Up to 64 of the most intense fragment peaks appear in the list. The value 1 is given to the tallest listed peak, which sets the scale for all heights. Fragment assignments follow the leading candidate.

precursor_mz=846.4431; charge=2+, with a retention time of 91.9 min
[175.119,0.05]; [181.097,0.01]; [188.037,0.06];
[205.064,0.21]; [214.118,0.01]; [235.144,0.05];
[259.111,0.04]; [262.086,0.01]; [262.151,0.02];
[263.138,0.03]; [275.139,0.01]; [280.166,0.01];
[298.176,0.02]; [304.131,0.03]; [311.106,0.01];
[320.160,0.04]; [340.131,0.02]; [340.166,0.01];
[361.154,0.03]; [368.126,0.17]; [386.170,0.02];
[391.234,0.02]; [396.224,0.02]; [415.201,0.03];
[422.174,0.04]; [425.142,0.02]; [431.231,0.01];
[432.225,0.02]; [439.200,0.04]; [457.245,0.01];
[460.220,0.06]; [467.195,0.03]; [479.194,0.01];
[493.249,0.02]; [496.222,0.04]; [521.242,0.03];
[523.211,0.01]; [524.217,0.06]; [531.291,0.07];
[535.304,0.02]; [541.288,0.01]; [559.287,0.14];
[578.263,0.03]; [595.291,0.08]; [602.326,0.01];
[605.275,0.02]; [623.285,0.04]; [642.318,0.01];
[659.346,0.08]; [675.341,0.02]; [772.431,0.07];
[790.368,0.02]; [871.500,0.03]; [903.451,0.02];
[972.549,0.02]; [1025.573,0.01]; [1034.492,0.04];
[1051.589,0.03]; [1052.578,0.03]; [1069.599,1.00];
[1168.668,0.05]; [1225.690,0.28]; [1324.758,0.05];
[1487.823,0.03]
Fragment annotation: 175.12 y1 +R; 531.29 y5; 602.33 y6 +A; 659.35 y7 +G; 772.43 y8 +I; 871.50 y9 +V; 972.55 y10 +T; 1069.60 y11 +P; 535.30 y11++; 1168.67 y12 +V; 1225.69 y13 +G; 1324.76 y14 +V; 1487.82 y15 +Y; 205.06 b2 +GM[Oxidation]; 368.13 b3 +Y; 467.20 b4 +V; 524.22 b5 +G; 623.29 b6 +V; 457.25 y4-NH3; 642.32 y7-NH3; 1051.59 y11-H2O; 1052.58 y11-NH3; 304.13 b3-CH4SO; 460.22 b5-CH4SO; 559.29 b6-CH4SO; 605.28 b6-H2O; 340.13 a3; 439.20 a4; 496.22 a5; 595.29 a6; 235.14 int YV-CO; 263.14 int YV; 280.17 int VPT-H2O; 298.18 int VPT; 311.11 int M[Oxidation]Y; 320.16 int YVG
Interpretation: GM[Oxidation]YVGVPTVIGAGGIER
Chance of being right: 0.99
Mods: oxidation on M2
Monoisotopic mass: 1690.8712 Da
Precursor error: +0.2 ppm
Intensity explained: 83%
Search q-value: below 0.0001
Organism: Ruegeria pomeroyi
Order not shown by the fragments: G1-M2, G13-E16

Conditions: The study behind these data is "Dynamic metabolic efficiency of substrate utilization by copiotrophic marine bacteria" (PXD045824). The study's record names Alteromonas macleodii and Ruegeria pomeroyi DSS-3. Recorded for this sample: strain: DSS-3; material: cells; medium: glucose + acetate. Peptides were generated by digestion with trypsin. Data acquired on Orbitrap Fusion.